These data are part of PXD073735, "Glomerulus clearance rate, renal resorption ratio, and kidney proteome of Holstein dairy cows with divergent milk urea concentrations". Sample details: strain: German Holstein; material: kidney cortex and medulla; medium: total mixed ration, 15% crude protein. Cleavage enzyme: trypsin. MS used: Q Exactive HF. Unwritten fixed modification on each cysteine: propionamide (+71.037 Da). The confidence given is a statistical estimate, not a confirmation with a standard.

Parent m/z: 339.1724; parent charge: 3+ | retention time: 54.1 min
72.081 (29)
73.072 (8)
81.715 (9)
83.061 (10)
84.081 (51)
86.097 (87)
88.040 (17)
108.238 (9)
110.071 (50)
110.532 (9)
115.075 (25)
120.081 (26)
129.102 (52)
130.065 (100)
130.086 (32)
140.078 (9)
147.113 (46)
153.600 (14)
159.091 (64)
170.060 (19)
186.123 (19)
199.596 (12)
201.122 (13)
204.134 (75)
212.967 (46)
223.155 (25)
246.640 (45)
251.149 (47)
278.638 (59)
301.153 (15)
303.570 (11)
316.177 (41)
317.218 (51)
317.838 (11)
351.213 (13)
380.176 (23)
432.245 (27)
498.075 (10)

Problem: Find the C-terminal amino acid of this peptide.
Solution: The residue is lysine (K).

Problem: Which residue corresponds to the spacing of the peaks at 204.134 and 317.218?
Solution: Here the gap is 113.084, a match for leucine or isoleucine (L/I) with its residue mass of 113.084.

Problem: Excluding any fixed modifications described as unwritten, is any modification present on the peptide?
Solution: Yes. Modification(s): oxidation on M3.

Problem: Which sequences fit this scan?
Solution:
1) HLM[+15.9949]WDLGK [very strong]

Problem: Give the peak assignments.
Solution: y1 (147.113), y2 (204.134), y3 (317.218), y4 (432.245), b2 (251.149), b3++ (199.596), y1-H2O (129.102), y1-NH3 (130.086), y2-H2O (186.123), y5-NH3++ (301.153), b3-H2O (380.176), a2 (223.155), precursor-CH4SO+++ (317.838), imm. K-NH3 (84.081), imm. L/I (86.097), imm. D (88.040), imm. H (110.071), imm. W (159.091)